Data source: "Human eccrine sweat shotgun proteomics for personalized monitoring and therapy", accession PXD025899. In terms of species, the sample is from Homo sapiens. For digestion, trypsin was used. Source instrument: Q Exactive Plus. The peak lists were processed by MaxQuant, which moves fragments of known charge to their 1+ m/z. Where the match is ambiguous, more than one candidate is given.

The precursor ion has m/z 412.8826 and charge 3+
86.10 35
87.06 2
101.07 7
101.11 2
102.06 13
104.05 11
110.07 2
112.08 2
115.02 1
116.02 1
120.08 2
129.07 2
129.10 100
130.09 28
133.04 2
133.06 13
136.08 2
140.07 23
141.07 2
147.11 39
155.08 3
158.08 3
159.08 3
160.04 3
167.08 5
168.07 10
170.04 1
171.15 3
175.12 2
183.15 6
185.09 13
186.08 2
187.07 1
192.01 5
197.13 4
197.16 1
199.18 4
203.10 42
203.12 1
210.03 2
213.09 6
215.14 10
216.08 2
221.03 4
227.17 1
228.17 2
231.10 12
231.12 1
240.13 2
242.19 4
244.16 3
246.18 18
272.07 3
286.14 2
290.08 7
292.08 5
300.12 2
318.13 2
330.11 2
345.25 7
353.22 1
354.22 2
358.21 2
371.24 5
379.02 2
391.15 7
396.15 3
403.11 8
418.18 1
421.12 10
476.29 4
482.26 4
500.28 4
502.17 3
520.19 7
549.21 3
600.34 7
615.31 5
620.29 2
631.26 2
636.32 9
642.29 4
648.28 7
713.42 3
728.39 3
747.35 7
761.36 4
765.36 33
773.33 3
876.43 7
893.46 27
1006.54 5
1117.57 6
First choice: TELKEC[+57.0215]MVVK, probability 99%
Modifications: carbamidomethylation on C6
Elemental formula: C52H93N13O17S2
Calculated mass: 1235.6254 Da
Mass error: +0.5 ppm
Matched intensity: 68%
Cleavages seen: 8 of 9
Protein match: Prolactin-inducible protein (PIP, P12273)
Residues: 60-69
Observed mass: 1235.626 Da
Cleavage: one end was not made by the enzyme
Order taken from the database: T1-E2
Peak annotations:
- 86.10: imm L/I
- 101.11: imm K
- 102.06: imm E
- 104.05: imm M
- 129.10: y1-H2O
- 130.09: y1-NH3
- 133.04: imm C(cam)
- 147.11: y1
- 203.10: a2
- 203.12: int(MV-CO)
- 213.09: b2-H2O
- 228.17: y2-H2O
- 231.10: b2
- 231.12: int(MV)
- 242.19: int(LK)
- 246.18: y2
- 272.07: int(EC[+57.0215]-H2O)
- 290.08: int(EC[+57.0215])
- 292.08: int(C[+57.0215]M)
- 345.25: y3
- 391.15: int(C[+57.0215]MV)
- 403.11: int(EC[+57.0215]M-H2O)
- 418.18: int(KEC[+57.0215])
- 421.12: int(EC[+57.0215]M)
- 476.29: y4
- 520.19: int(EC[+57.0215]MV)
- 549.21: int(KEC[+57.0215]M)
- 636.32: y5
- 747.35: y6-H2O
- 765.36: y6
- 876.43: y7-NH3
- 893.46: y7
- 1006.54: y8
- 1117.57: y9-H2O